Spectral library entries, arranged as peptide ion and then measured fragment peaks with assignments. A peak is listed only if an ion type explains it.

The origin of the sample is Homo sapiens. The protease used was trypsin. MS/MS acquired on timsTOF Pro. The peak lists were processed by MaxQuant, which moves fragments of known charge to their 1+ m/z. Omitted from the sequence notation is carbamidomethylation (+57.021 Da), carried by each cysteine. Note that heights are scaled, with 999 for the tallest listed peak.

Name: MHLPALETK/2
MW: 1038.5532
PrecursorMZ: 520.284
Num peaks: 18
243.134 16 LE internal
269.104 213 b2
354.193 33 a3
377.203 90 y3
382.189 217 b3
411.222 48 PALE internal
454.761 54 y8 2+
490.288 43 y4
550.280 60 b5
561.325 47 y5
640.370 25 y6-H2O
641.357 46 y6-NH3
658.378 999 y6
663.361 23 b6
764.417 29 a7
771.460 408 y7
792.412 40 b7
908.523 148 y8
Estimated probability: 0.99